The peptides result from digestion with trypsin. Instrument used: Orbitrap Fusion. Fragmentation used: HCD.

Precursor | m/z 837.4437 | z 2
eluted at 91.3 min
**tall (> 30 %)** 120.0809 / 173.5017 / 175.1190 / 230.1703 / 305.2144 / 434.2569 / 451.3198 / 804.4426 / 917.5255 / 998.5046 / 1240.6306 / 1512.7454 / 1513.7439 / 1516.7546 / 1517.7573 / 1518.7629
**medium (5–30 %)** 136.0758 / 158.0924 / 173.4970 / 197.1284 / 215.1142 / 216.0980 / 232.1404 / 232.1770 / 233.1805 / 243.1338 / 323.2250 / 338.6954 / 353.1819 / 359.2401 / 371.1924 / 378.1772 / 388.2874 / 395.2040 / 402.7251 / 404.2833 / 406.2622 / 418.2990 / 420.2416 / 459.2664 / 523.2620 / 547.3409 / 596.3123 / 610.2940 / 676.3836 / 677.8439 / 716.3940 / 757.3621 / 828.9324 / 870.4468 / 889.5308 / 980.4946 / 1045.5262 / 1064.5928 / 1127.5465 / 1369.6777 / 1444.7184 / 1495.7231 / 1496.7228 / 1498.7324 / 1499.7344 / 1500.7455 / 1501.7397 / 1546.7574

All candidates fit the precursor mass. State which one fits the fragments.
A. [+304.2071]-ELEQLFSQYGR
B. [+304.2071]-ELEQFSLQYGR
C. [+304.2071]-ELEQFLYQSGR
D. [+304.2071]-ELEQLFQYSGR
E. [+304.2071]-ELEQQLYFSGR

A fits best. The counts of b and y ions that match are 16 for A, 12 for B, 12 for C, 14 for D and 10 for E.

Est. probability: 99%
Explained peaks: y1 (175.1190); y2 (232.1404); y3 (395.2040); y4 (523.2620); y5 (610.2940); y6 (757.3621); y7 (870.4468); y8 (998.5046); y9 (1127.5465); y10 (1240.6306); b1 (434.2569); b2 (547.3409); b3 (676.3836); b4 (804.4426); b5 (917.5255); b6 (1064.5928); y1-NH3 (158.0924); y2-NH3 (215.1142); y3-NH3 (378.1772); y8-H2O (980.4946); a1 (406.2622); a5 (889.5308); prec-NH3²⁺ (828.9324); internal SQ (216.0980); internal LE (243.1338); internal LEQ-H2O (353.1819); internal LEQ (371.1924); imm. F (120.0809); imm. Y (136.0758); tag ion (305.2144)